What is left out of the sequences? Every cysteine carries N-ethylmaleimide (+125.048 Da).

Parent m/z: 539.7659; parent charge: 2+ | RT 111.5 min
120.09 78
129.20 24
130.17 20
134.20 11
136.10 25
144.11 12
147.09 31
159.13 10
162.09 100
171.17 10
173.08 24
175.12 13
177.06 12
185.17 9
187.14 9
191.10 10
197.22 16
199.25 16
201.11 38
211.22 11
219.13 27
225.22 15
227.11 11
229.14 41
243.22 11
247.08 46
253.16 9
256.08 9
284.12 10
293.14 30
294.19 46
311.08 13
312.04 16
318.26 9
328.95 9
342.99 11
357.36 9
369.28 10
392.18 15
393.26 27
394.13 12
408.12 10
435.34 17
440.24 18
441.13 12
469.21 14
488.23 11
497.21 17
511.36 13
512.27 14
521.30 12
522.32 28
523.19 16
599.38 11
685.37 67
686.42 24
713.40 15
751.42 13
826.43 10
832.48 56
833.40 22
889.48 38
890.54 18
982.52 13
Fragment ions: 120.09 is imm(F), 136.10 is imm(Y), 147.09 is y1, 162.09 is a1, 219.13 is a2, 229.14 is b2-H2O, 247.08 is b2, 294.19 is y2, 393.26 is y3, 522.32 is y4, 685.37 is y5, 686.42 is y5 iso1, 832.48 is y6, 833.40 is y6 iso1, 889.48 is y7, 890.54 is y7 iso1
Peptide: [+42.0106]-FGFYEVFK
Estimated probability: 80%
Also possible: other - 20%
Precursor neutral mass: 1077.517 Da

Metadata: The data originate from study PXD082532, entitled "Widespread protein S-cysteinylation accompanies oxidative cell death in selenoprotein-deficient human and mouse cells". Species listed for the study: Homo sapiens and Mus musculus. Sample conditions: extract: in-gel tryptic digest. The protease used was trypsin. Instrument = Orbitrap Fusion Lumos; fragmentation = HCD. Fragment tolerance: 0.5 m/z.